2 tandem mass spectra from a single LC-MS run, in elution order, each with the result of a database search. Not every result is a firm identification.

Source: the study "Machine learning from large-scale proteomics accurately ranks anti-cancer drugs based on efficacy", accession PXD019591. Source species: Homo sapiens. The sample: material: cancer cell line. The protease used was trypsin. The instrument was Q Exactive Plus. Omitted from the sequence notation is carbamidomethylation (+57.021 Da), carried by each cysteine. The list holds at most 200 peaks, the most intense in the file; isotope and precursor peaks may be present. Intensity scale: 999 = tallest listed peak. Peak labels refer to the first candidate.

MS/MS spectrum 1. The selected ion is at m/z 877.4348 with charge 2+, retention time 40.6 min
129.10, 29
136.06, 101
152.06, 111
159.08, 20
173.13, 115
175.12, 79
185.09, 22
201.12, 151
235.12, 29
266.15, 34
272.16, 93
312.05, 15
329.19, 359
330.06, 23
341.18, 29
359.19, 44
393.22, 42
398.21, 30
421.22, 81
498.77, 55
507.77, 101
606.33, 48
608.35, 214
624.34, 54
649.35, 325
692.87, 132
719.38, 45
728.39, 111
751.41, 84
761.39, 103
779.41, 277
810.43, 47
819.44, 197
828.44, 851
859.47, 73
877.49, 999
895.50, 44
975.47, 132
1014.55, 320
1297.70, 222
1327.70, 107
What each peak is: y1 +R 175.12, y3 +PG 329.19, y9 975.47, b2 +SI 201.12, b3 +A 272.16, b4 +S 359.19, b8 779.41, y4-98 398.21, y6-98 608.35, y10-98 1014.55, y10-98^2 507.77, y13-98 1297.70, y13-98^2 649.35, y14-98^2 692.87, y15-98^2 728.39, b4-18 341.18, b7-18 624.34, b8-18 761.39, b14-98 1327.70, a2 173.13, a8 751.41, prec-98^2 828.44, int AS 159.08, int SP 185.09, int HP 235.12, int PSVH 421.22
Peptide candidates: {"SIASPSVHPATPIS(ph)PGR": "confident, 98%"}

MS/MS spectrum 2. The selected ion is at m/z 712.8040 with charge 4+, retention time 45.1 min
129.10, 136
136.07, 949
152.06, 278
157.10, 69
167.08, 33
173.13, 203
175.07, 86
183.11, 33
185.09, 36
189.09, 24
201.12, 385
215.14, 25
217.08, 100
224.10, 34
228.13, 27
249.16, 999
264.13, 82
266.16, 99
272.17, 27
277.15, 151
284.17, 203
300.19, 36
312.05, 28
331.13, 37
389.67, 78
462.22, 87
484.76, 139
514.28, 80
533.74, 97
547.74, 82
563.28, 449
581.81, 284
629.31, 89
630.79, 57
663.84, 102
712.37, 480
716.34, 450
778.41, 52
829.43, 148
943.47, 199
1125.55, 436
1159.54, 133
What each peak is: y2 +HK 284.17, y4 +MV 514.28, y5 +D 629.31, y6 +S 716.34, y7 +L 829.43, y8 +N 943.47, y10 +SE 1159.54, b2 +YI 277.15, y1-18 129.10, y2-18 266.16, a2 249.16, int LS-28 173.13, int LS-18 183.11, int LS 201.12, int NL 228.13, int SEN 331.13, immonium Y 136.07
Peptide candidates: {"YIS(ph)SGNSDNGKEDLESENLSDMVHK": "unlikely, 30%", "YISS(ph)GNSDNGKEDLESENLSDMVHK": "unlikely, 30%", "YISSGNS(ph)DNGKEDLESENLSDMVHK": "unlikely, 25%"}
The doubt is over which residue is modified.